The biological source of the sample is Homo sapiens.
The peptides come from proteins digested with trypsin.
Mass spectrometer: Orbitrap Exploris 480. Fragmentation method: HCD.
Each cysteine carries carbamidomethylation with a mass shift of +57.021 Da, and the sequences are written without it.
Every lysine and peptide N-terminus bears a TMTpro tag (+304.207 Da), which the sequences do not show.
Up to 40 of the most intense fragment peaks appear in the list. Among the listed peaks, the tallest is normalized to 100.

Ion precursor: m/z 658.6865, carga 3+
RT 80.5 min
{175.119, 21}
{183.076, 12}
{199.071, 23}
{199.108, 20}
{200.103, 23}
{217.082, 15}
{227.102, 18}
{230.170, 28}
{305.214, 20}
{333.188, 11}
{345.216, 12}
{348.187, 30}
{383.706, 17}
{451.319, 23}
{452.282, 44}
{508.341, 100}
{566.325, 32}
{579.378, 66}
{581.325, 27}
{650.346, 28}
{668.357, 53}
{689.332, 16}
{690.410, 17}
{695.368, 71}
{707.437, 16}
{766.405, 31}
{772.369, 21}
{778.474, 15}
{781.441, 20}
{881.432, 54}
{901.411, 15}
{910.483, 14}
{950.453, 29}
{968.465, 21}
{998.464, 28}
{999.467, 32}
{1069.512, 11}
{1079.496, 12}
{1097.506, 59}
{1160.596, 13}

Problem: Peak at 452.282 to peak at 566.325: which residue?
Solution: For a gap of 114.043, the match is asparagine (N), with residue mass 114.043.

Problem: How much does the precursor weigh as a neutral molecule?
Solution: Taking the proton mass 1.00728 off the m/z and then multiplying by 3 gives 1973.038 Da.

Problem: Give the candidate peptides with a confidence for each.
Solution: {"FNEADSEVAQAGK": 0.99}

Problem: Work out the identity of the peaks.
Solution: 508.341: y2 | 695.368: b3 | 579.378: y3 | 1097.506: b7 | 881.432: b5 | 452.282: b1 | 566.325: b2 | 766.405: b4 | 950.453: b6-H2O | 200.103: int AQ | 199.071: int SE-H2O | 451.319: y1 | 968.465: b6 | 305.214: intact tag | 690.410: y4-NH3 | 707.437: y4 | 778.474: y5 | 217.082: int SE | 1079.496: b7-H2O | 1069.512: a7
Apparently also in the isolation window: FESLEPEM[+15.9949]NNQASR (3+), giving 175.119: y1 | 333.188: y3 | 581.325: b2 | 668.357: b3 | 689.332: y6 | 781.441: b4 | 910.483: b5